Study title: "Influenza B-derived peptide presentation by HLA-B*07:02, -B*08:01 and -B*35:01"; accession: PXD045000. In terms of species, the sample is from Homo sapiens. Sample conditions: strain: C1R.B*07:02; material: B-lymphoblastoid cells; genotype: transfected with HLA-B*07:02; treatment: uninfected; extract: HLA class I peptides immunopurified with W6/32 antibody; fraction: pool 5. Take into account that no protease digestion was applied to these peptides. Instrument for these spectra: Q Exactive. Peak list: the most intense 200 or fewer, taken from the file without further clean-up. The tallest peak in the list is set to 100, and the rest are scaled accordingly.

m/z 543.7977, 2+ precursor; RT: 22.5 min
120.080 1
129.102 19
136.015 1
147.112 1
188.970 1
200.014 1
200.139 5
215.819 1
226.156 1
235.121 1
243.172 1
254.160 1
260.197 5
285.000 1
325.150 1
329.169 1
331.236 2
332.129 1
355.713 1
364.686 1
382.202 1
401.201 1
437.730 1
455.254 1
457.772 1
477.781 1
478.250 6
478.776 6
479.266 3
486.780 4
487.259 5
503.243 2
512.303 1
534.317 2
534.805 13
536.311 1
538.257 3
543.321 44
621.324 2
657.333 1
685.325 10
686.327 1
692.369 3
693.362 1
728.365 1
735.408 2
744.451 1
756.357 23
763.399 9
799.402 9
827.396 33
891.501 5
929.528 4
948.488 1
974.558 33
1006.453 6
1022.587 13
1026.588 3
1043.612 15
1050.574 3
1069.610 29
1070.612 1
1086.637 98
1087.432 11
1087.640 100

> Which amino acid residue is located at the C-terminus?
L/I = leucine or isoleucine.

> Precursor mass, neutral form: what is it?
1085.581 Da, i.e. (m/z − 1.00728) × 2.

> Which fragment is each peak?
mz,ion
120.080,immonium F
243.172,y2-NH3
260.197,y2
331.236,y3
401.201,b3
478.250,b8++
538.257,b4
621.324,b5-CH4SO
657.333,a5
685.325,b5
686.327,b5 iso1
728.365,a6
756.357,b6
763.399,b7-CH4SO
799.402,a7
827.396,b7
891.501,b8-CH4SO

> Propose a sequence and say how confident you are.
M(+15.99)PRHFAAKL
Probability correct: 99%